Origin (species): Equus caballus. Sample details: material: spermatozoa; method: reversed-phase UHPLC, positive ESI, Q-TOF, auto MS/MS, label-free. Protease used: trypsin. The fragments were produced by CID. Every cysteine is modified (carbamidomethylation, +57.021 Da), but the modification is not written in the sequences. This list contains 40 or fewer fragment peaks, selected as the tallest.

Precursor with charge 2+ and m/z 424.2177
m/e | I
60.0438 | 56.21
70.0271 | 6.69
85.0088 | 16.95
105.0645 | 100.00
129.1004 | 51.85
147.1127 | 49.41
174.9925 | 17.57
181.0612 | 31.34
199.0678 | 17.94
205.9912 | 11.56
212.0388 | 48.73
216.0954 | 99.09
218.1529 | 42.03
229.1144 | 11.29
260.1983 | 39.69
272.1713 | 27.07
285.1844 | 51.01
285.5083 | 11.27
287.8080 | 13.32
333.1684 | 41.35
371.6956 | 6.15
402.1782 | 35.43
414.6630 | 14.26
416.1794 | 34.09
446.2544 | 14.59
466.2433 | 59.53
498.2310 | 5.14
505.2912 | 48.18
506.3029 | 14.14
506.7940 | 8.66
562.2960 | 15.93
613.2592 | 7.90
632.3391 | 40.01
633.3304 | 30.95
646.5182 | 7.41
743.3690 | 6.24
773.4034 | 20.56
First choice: SQWLDAK
Confidence: 95%
Alternatives: none in contention
Bonds covered: 4 of 6
Ions assigned: y1 = 147.1127 | y2 = 218.1529 | y4 = 446.2544 | y5 = 632.3391 | b2 = 216.0954 | b3 = 402.1782 | y1-H2O = 129.1004 | y6-NH3 = 743.3690 | y6-H2O++ = 371.6956 | b2-NH3 = 199.0678 | b4-NH3 = 498.2310 | b5-NH3 = 613.2592 | a1 = 60.0438